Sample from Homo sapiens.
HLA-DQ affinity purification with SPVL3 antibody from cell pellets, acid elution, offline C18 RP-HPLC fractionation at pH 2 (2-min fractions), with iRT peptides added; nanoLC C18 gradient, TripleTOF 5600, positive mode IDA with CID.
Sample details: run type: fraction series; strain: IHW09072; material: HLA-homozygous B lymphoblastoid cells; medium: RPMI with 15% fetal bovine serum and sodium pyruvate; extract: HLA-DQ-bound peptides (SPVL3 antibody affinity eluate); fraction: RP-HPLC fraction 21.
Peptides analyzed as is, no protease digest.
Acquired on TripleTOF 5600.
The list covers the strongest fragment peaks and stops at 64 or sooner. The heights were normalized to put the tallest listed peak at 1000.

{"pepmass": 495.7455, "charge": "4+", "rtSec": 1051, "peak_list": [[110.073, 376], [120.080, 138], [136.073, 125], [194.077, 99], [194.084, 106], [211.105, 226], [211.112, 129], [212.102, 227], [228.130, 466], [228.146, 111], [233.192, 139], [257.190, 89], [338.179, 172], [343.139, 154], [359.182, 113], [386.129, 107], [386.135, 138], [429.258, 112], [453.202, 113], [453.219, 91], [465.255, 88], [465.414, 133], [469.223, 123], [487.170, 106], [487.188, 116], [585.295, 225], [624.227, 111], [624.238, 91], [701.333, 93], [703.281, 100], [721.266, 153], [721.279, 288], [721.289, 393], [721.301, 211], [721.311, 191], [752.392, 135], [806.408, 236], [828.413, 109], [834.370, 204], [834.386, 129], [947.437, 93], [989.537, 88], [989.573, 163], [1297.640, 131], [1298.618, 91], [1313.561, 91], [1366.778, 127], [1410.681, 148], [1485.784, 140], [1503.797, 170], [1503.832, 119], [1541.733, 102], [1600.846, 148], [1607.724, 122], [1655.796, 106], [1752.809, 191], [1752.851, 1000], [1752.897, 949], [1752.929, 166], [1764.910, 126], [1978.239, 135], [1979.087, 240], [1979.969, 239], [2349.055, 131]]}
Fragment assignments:
386.129,y3 +HDD
487.170,y4 +T
624.238,y5 +H
721.289,y6 +P
834.370,y7 +L
1297.640,y11
1541.733,y13 +ML
1655.796,y14 +N
828.413,y14^2
1752.851,y15 +P
228.130,b2 +VQ
703.281,y6-18
211.105,b2-17
1979.969,prec
110.073,immonium H
Hits:
- VQPNMLNVHLLPHTHDD 0.99
Modified residues: none; Molecular formula: C86H134N26O26S; Mass error: -7.8 ppm; Explained intensity: 33%; Source protein: Lysosomal alpha-mannosidase (MAN2B1, O00754); Residues: 58-74; Organism: Homo sapiens; Order not fixed by the main ion series: V1-Q2, M5-L6, N7-L10, H15-D17